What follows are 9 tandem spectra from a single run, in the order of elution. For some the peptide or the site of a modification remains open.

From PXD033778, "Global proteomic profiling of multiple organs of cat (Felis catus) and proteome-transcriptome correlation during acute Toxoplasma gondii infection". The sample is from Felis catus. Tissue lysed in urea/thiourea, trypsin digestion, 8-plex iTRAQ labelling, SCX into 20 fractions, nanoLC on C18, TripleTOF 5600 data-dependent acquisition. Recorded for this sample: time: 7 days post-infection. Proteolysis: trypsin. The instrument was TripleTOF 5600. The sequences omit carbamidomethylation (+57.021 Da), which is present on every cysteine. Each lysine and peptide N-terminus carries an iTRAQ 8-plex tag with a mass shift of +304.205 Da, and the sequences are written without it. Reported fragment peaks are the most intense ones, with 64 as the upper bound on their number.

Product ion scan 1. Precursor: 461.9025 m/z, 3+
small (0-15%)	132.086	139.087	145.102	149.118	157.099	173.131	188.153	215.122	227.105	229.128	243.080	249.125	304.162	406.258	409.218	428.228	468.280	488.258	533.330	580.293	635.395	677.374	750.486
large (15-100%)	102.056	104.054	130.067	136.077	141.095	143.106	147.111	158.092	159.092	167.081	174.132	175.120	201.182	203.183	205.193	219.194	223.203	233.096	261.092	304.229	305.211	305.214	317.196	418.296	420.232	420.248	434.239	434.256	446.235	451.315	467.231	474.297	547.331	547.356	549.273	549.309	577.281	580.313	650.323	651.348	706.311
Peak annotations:
m/z 175.120: y1
m/z 317.196: y3
m/z 446.235: y4
m/z 577.281: y5
m/z 706.311: y6
m/z 418.296: b1
m/z 547.331: b2
m/z 158.092: y1-NH3
m/z 229.128: y2-NH3
m/z 428.228: y4-H2O
m/z 102.056: immonium E
m/z 104.054: immonium M
m/z 305.211: tag ion
Shortlist:
* LEMEMEAAR: 0.90
Elemental formula: C50[13C]7H98N15[15N]O19S2
Mass error: +1.2 ppm
Explained intensity: 30%
Stretches of unproven order: none

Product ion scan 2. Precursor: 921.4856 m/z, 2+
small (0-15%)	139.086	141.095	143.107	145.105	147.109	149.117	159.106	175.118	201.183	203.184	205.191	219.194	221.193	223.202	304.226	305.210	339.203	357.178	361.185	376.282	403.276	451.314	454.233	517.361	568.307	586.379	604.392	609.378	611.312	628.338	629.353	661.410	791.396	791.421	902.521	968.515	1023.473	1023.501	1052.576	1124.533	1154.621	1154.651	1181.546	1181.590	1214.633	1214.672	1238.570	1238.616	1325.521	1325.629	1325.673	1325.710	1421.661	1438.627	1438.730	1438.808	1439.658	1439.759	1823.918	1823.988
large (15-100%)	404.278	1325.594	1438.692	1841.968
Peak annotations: -
Shortlist: unassigned

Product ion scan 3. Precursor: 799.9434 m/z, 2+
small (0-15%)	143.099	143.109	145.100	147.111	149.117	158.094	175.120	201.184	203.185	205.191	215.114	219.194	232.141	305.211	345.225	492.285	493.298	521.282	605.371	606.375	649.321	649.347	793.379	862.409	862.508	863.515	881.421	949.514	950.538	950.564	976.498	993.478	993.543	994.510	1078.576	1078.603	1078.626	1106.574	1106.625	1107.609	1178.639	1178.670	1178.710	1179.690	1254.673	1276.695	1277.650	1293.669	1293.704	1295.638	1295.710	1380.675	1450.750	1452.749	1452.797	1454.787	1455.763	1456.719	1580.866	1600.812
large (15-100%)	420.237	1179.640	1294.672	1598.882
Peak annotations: -
Shortlist: none found

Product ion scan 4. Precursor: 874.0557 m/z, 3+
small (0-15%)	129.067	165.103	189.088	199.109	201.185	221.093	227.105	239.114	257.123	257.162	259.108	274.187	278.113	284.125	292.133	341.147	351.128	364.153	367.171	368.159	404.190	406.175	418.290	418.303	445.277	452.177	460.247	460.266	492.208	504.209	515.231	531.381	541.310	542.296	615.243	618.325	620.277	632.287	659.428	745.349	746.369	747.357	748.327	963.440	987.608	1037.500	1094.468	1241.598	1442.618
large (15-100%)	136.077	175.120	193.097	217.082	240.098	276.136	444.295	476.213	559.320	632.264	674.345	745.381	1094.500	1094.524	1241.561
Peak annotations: -
Shortlist: unknown

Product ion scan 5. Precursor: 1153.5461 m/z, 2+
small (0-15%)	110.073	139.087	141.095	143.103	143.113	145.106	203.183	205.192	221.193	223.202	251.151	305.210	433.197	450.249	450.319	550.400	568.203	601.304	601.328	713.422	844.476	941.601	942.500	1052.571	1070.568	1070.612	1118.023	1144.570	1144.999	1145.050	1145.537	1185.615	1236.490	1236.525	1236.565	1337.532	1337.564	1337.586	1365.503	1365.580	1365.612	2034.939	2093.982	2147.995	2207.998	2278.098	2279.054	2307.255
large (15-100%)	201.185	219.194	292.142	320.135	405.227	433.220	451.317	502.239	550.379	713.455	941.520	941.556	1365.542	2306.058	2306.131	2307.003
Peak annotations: -
Shortlist: no confident match

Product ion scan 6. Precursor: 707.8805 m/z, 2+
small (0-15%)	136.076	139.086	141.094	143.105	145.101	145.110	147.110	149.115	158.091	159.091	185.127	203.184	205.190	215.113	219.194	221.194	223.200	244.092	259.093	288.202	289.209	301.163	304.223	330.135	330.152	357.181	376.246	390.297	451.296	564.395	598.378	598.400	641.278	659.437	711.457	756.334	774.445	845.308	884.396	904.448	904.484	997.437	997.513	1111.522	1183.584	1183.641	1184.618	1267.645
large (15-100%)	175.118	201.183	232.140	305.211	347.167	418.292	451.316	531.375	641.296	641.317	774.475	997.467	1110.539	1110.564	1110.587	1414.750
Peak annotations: -
Shortlist: no reliable match

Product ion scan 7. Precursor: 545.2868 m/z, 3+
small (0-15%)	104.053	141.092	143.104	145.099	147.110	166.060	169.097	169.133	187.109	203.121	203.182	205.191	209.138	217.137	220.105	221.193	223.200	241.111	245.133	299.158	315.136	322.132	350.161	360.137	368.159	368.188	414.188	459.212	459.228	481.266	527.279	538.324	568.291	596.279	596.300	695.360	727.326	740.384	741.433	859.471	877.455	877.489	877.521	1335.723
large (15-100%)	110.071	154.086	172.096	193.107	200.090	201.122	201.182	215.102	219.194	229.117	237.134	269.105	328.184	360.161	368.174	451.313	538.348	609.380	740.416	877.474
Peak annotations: -
Shortlist: no reliable match

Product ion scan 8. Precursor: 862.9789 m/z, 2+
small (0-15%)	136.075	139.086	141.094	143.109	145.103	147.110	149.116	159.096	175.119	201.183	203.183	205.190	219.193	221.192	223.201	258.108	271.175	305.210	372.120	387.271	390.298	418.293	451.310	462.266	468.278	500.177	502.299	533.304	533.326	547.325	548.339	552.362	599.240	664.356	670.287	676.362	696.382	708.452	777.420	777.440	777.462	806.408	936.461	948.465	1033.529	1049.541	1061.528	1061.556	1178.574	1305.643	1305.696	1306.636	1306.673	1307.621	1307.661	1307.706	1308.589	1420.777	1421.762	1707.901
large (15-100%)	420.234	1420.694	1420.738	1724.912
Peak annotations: -
Shortlist: no confident match

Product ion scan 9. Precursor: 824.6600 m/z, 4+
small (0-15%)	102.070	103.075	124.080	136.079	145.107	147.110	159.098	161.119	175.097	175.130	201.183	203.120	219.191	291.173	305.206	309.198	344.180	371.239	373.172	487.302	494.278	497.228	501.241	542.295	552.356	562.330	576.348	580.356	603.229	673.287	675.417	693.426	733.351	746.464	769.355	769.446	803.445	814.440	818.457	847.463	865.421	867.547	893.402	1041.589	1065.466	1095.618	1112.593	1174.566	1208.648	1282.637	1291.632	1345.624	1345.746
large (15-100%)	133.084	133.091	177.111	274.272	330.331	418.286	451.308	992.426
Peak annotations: -
Shortlist: unknown